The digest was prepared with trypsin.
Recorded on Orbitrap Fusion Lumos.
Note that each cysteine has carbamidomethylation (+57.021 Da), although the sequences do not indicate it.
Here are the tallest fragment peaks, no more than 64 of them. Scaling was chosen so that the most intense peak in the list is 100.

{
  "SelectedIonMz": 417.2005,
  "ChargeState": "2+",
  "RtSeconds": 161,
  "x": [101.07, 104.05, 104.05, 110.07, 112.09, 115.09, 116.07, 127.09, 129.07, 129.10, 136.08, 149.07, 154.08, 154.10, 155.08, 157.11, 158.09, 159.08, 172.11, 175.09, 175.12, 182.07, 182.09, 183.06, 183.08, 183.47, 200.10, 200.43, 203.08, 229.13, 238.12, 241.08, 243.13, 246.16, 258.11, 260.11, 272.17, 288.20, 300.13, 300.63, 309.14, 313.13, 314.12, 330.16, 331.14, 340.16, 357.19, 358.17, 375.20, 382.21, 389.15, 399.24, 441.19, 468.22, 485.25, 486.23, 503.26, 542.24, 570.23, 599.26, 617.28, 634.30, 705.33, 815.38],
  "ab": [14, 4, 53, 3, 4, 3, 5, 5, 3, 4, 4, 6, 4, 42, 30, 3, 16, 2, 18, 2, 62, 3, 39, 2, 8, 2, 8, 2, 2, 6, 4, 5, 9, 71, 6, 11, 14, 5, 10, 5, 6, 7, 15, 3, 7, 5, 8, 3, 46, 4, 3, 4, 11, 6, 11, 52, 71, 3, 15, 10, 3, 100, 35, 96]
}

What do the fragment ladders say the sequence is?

The uncharged mass of the precursor at m/z 417.2005 (2+) is 832.386 Da.

The y series is read from the C-terminus and starts from water plus a proton (19.018):
y1 175.12: +156.10 = R
y2 246.16: +71.04 = A
y3 375.20: +129.04 = E
y4 503.26: +128.06 = Q
y5 634.30: +131.04 = M
y6 705.33: +71.03 = A
What is left from the last y ion to MH+: 128.06 = Q

b ions, from the N-terminus, starting at a proton (1.007):
b2 200.10: +199.09 = a gap, perhaps A + Q
b3 331.14: +131.04 = M

This spectrum was matched to QAMQEAR, which has a computed mass of 832.386 Da.

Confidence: 0.99
Peak assignments: a1 101.07 | M immonium 104.05 | R-17 immonium 112.09 | y1-18 157.11 | y1-17 158.09 | a2 172.11 | y1 175.12 | b2-18 182.09 | b2-17 183.08 | b2 200.10 | int AM 203.08 | y2-17 229.13 | y4-18^2 243.13 | y2 246.16 | int QE 258.11 | int MQ 260.11 | y5-17^2 309.14 | b3-18 313.13 | b3-17 314.12 | b3 331.14 | y3-18 357.19 | y3-17 358.17 | y3 375.20 | int MQE 389.15 | b4-18 441.19 | y4-18 485.25 | y4-17 486.23 | y4 503.26 | b5-18 570.23 | y5 634.30 | y6 705.33